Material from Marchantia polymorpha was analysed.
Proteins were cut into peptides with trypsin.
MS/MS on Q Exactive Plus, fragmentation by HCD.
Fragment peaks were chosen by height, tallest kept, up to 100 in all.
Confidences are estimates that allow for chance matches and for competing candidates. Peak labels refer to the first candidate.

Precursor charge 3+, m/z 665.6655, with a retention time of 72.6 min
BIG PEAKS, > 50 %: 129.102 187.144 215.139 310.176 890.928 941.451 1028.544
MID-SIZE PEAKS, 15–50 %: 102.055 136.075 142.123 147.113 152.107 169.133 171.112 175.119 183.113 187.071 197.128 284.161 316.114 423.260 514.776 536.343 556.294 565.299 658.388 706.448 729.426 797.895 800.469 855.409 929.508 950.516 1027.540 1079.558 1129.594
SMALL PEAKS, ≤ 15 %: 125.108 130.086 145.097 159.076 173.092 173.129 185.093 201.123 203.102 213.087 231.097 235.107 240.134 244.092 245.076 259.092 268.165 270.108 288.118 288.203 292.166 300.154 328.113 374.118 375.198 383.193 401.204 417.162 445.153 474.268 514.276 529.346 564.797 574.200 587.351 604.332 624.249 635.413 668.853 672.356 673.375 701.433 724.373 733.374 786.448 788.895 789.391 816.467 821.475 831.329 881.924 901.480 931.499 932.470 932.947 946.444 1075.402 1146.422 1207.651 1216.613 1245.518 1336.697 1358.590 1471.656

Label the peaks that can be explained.
- y1 +K, 147.113
- y2 +Y, 310.176
- y3 +L, 423.260
- y4 +L, 536.343
- y5 +V, 635.413
- y6 +A, 706.448
- y7 +D, 821.475
- y8 +E, 950.516
- y9 +E, 1079.558
- y10 +K, 1207.651
- y10^2+, 604.332
- y11 +E, 1336.697
- y11^2+, 668.853
- y12^2+ +E, 733.374
- y13^2+ +E, 797.895
- y14^2+ +D, 855.409
- y15^2+ +A, 890.928
- y16^2+ +T, 941.451
- b2 +LT, 215.139
- b4 +AD, 401.204
- y1-H2O, 129.102
- y1-NH3, 130.086
- y2-H2O, 292.166
- y12-H2O^2+, 724.373
- y13-H2O^2+, 788.895
- y15-H2O^2+, 881.924
- b2-H2O, 197.128
- b3-H2O, 268.165
- b4-H2O, 383.193
- a2, 187.144
- internal-TA-CO, 145.097
- internal-AD-CO, 159.076
- internal-AV, 171.112
- internal-TA, 173.092
- internal-AD, 187.071
- internal-EE-CO, 231.097
- internal-DE, 245.076
- internal-EE, 259.092
- internal-TAD-H2O, 270.108
- internal-TAD, 288.118
- internal-ADE, 316.114
- internal-DEE, 374.118
- internal-TADE, 417.162
- internal-ADEE, 445.153
- imm(E), 102.055
- imm(Y), 136.075
- y13-H2O^2+ isotope, 789.391

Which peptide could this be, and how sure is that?
LTADEEEKEEDAVLLYK (confidence 0.99)
Probably co-isolated: VTTPDDLLVAER/2 at m/z 664.86, with y1 175.119, b2 201.123, y3 375.198, y4 474.268, y5 587.351, y9 1027.540